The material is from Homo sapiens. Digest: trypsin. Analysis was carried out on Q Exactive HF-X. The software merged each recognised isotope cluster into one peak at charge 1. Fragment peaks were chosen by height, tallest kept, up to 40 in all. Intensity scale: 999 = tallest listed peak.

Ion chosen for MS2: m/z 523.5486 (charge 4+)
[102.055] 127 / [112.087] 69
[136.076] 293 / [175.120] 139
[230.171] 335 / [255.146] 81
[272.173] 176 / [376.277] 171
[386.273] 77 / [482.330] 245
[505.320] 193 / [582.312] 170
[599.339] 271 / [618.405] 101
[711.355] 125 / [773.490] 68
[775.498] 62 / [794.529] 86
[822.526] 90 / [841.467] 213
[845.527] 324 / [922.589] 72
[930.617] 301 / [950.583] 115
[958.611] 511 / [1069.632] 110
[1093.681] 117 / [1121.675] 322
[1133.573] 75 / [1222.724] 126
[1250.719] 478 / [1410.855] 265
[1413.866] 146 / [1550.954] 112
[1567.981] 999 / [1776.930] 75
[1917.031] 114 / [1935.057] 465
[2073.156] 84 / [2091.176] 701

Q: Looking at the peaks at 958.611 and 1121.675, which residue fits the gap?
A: The interval measures 163.064 and matches tyrosine (Y), residue mass 163.063.

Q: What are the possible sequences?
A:
* [TMT6plex]-SK[TMT6plex]NGLYEIENGRPR - 0.99

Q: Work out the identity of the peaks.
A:
y1	175.12
y2	272.17
y5	599.34
y7	841.47
y9	1133.57
b4	845.53
b5	958.61
b6	1121.68
b7	1250.72
y2-NH3	255.15
y5-NH3	582.31
y6-NH3	711.36
a5	930.62
a6	1093.68
a7	1222.72
p	2091.18
Imm-E	102.06
Imm-R-NH3	112.09
Imm-Y	136.08
tag ion	230.17

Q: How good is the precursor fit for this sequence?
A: The theoretical m/z is 523.5482, which gives an error of +0.7 ppm.

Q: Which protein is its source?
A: ADP-ribose pyrophosphatase, mitochondrial (NUDT9, Q9BW91), residues 135 to 148.

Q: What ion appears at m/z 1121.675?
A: That peak, m/z 1121.675, is b6: the first 6 residues (SKNGLY), charge 1+.

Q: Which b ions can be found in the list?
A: b4, b5, b6 and b7.